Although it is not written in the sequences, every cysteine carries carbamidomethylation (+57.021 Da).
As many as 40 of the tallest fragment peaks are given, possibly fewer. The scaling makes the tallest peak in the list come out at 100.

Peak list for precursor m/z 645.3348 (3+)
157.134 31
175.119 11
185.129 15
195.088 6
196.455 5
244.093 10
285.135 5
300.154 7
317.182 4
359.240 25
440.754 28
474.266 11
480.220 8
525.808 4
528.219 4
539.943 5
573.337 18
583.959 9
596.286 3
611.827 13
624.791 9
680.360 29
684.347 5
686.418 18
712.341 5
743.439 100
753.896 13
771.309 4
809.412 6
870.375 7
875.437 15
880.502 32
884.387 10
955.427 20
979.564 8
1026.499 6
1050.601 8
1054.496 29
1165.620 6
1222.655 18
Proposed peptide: ALDQFHGDAVHGLVDALR
Reliability: very strong, 99%
Also possible: none
Modified residues: none | Theoretical neutral mass: 1932.9806 Da | Precursor error: +1.0 ppm | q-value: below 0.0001 | Protein match: Mannose-1-phosphate guanyltransferase (SMACR_08304, A0A8S8ZQ17) | Species: Sordaria macrospora | Measured neutral mass: 1932.983 Da | Residues whose order the peaks leave open: A1-L2, A16-L17
Labelled peaks:
157.134 31 a2
175.119 11 y1
185.129 15 b2
195.088 6 int HG
196.455 5 none
244.093 10 int DQ
285.135 5 int FH
300.154 7 b3
317.182 4 none
359.240 25 y3
440.754 28 y8++
474.266 11 y4
480.220 8 none
525.808 4 y10++
528.219 4 int DQFH
539.943 5 none
573.337 18 y5
583.959 9 y16+++
596.286 3 b11++
611.827 13 y12++
624.791 9 b12++
680.360 29 y13++
684.347 5 a6
686.418 18 y6
712.341 5 b6
743.439 100 y7
753.896 13 y14++
771.309 4 none
809.412 6 y15-NH3++
870.375 7 none
875.437 15 y16++
880.502 32 y8
884.387 10 b8
955.427 20 b9
979.564 8 y9
1026.499 6 a10
1050.601 8 y10
1054.496 29 b10
1165.620 6 y11
1222.655 18 y12

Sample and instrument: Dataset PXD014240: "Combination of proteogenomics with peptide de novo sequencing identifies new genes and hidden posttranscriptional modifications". Origin (species): Sordaria macrospora. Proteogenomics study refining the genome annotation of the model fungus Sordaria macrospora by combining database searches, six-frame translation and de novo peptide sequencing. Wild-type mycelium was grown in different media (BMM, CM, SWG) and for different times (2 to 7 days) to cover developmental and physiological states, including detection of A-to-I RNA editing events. Recorded for this sample: strain: R19027 (wild type); genotype: wild type; genome: PRJNA391581; material: mycelium; time: 7 days; medium: BMM liquid medium; method: trypsin digestion, pH 8. Digestion was done with trypsin.